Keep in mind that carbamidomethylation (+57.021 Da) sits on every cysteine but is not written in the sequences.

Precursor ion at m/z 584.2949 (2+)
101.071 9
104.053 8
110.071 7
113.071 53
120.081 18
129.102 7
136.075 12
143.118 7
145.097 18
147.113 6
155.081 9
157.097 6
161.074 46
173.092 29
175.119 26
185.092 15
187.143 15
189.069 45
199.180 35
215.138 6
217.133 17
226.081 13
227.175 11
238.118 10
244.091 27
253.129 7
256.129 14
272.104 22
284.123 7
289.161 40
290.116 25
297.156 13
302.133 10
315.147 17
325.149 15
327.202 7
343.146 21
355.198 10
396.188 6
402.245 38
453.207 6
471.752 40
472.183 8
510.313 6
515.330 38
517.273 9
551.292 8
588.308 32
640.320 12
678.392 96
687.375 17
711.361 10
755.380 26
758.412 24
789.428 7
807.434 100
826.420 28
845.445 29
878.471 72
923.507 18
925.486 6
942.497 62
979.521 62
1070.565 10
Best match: GMTAEYLLNR - high, 99%
Molecular formula: C50H82N14O16S; Calculated mass: 1166.5754 Da; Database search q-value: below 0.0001
Interpreted peaks: 104.053 = imm(M); 136.075 = imm(Y); 145.097 = internal TA-CO; 155.081 = internal TA-H2O; 161.074 = a2; 173.092 = internal TA; 175.119 = y1; 189.069 = b2; 272.104 = b3-H2O; 284.123 = internal TAE-H2O; 289.161 = y2; 290.116 = b3; 302.133 = internal TAE; 343.146 = b4-H2O; 402.245 = y3; 472.183 = b5-H2O; 515.330 = y4; 678.392 = y5; 789.428 = y6-H2O; 807.434 = y6; 878.471 = y7; 979.521 = y8
Likely co-fragmented peptide: LIPSAVALDNR/2 at m/z 584.84, with 227.175 = b2; 517.273 = y4; 588.308 = y5; 687.375 = y6; 758.412 = y7; 845.445 = y8; 942.497 = y9

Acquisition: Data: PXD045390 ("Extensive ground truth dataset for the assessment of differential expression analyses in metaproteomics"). Digestion protease: trypsin. For these measurements the instrument was Orbitrap Exploris 480 and fragmentation was done by HCD.